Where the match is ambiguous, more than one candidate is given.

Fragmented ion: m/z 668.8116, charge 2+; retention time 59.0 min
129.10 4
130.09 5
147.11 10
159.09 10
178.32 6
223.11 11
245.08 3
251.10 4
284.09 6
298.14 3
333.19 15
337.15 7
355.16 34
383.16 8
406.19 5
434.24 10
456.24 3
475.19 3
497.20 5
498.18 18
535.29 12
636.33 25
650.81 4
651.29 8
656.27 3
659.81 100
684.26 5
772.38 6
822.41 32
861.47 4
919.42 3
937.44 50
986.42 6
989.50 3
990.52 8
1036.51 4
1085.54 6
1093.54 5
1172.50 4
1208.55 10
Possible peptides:
1. QDGVDWTTTWK: very strong
Elemental formula: C60H85N15O20; Monoisotopic mass: 1335.6095 Da; Precursor mass error: -0.7 ppm; Explained intensity: 74%; Bond coverage: 10 of 10; Order taken from the database: none
Peak annotations:
parent-H2O(2+) 659.81
y7 937.44
y6 822.41
y5 636.33
b5-NH3 498.18
y2 333.19
y4 535.29
y1 147.11
y10 1208.55
y3 434.24
imm W 159.09
b4-NH3 383.16
b9-H2O 986.42
b3-NH3 284.09
b6-NH3 684.26
y9 1093.54
b5-H2O 497.20
y1-NH3 130.09
y1-H2O 129.10
b10-H2O 1172.50
y8 1036.51

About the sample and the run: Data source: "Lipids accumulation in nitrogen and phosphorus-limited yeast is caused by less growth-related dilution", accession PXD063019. Species listed for the study: Yarrowia lipolytica and Rhodotorula toruloides. Sample conditions: strain: IFO0880; material: cells; method: label-free data-dependent acquisition, Orbitrap Fusion Lumos. Peptides were produced with trypsin as the protease. Fragmentation mode: HCD.